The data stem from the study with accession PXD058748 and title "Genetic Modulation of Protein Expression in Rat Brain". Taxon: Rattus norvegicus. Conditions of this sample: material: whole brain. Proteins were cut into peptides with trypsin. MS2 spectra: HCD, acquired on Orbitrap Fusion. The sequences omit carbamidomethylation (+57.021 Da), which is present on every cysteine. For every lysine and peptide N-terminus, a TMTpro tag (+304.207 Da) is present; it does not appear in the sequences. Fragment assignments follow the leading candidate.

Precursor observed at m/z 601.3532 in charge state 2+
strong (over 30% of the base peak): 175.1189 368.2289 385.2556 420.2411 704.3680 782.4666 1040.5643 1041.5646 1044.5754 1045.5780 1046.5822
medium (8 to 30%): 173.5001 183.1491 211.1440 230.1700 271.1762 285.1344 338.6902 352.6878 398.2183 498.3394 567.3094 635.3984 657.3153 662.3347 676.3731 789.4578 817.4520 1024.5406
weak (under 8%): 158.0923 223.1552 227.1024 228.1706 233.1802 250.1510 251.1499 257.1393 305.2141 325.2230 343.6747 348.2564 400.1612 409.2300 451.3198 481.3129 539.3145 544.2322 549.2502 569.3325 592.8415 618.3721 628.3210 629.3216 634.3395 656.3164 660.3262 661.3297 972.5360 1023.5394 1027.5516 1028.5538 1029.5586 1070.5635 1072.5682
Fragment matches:
- 158.0923: y1-NH3
- 175.1189: y1
- 183.1491: internal-LP-CO
- 211.1440: internal-LP
- 223.1552: internal-HL-CO
- 251.1499: internal-HL
- 257.1393: internal-FH-CO
- 271.1762: y2-NH3
- 285.1344: internal-FH
- 305.2141: whole tag
- 368.2289: y3-NH3
- 385.2556: y3
- 398.2183: internal-FHL
- 409.2300: b4^2+
- 420.2411: b1
- 481.3129: y4-NH3
- 498.3394: y4
- 539.3145: a2
- 567.3094: b2
- 592.8415: precursor-NH3^2+
- 618.3721: y5-NH3
- 635.3984: y5
- 676.3731: a3
- 704.3680: b3
- 782.4666: y6
- 789.4578: a4
- 817.4520: b4
ID: DFHLPLR (0.95)
PTMs: only the fixed ones; Formula: C50[13C]7H89N13[15N]2O13; Calculated mass: 1200.6940 Da; Explained intensity: 55%; Backbone bonds with an ion: 5 of 6